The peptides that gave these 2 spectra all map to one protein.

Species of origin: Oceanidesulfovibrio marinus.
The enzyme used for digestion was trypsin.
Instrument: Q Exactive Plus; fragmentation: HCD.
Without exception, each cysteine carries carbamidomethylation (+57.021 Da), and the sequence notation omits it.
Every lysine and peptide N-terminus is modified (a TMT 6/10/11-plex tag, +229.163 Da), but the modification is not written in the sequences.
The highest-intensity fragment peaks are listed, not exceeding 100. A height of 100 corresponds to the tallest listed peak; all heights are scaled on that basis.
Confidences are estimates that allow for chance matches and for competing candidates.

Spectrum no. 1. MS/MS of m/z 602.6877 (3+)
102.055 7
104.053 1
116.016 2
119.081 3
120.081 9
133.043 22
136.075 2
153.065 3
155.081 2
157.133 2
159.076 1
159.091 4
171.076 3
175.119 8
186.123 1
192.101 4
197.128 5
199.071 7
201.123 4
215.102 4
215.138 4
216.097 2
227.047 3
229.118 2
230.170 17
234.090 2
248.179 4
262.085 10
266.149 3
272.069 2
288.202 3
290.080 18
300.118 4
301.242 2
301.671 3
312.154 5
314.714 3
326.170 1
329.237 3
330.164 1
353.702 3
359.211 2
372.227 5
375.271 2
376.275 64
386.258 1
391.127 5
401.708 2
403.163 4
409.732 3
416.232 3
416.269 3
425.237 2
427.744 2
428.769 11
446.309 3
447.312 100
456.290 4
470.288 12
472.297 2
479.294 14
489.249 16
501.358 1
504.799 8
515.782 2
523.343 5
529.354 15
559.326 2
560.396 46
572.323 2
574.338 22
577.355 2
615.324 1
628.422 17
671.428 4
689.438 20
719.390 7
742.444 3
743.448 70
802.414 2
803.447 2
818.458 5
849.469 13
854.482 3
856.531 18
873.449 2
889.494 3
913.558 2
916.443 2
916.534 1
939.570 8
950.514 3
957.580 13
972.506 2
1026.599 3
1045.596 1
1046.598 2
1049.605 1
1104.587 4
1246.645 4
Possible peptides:
1. VSLVDLTCELAK - firm
Explained peaks:
imm E	102.055
imm C(cam)	133.043
internal LT-H2O	197.128
internal SL	201.123
internal VD	215.102
internal LT	215.138
internal DL	229.118
cleaved tag	230.170
internal TC-CO	234.090
internal TC	262.085
internal CE-H2O	272.069
internal CE	290.080
a1+	301.242
internal DLT-H2O	312.154
b1+	329.237
internal DLT	330.164
y1+	376.275
internal TCE	391.127
internal CEL	403.163
y5-H2O++	416.232
b2+	416.269
y5++	425.237
y2+	447.312
a3+	501.358
b3+	529.354
y3+	560.396
b4+	628.422
y4-H2O+	671.428
y4+	689.438
b5+	743.448
y5+	849.469
b6+	856.531
b7-H2O+	939.570
y6+	950.514
b7+	957.580
y7-H2O+	1045.596
y7-H2O+ iso1	1046.598
b9+	1246.645

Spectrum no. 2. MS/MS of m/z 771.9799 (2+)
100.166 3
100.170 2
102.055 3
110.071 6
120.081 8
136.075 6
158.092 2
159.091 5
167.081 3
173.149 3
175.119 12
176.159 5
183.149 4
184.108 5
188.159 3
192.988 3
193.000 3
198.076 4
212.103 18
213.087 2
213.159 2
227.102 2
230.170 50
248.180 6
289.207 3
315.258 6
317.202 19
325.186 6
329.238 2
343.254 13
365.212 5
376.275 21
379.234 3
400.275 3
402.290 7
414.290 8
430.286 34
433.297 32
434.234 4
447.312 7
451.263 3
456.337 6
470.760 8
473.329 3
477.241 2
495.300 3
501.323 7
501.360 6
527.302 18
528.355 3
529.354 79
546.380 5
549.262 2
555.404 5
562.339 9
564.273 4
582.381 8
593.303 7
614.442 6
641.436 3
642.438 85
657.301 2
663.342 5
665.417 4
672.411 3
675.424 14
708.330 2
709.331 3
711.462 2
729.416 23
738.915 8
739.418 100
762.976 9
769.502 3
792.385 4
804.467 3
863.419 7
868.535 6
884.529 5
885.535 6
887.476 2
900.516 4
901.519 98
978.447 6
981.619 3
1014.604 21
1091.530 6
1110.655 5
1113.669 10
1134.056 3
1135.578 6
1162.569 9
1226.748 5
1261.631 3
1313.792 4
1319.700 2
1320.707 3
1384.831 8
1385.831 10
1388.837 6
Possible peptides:
1. SLVIPELEGK - firm
Explained peaks:
imm E	102.055
internal LV	213.159
internal PE	227.102
cleaved tag	230.170
a1+	289.207
b1+	317.202
y1+	376.275
a2+	402.290
b2+	430.286
y2+	433.297
y6++	451.263
a3+	501.360
b3+	529.354
y3+	562.339
a4+	614.442
b4+	642.438
y4+	675.424
p-H2O++	762.976
y5+	804.467
b6+	868.535
y6+	901.519
b7+	981.619
y7+	1014.604
b8+	1110.655
y8+	1113.669
y9+	1226.748

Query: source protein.
Glyceraldehyde-3-phosphate dehydrogenase (gap, A0A6P1ZHM0).

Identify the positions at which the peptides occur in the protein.
SLVIPELEGK (215-224), VSLVDLTCELAK (237-248).

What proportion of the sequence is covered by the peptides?
That is 22 of 332 residues, so 7%.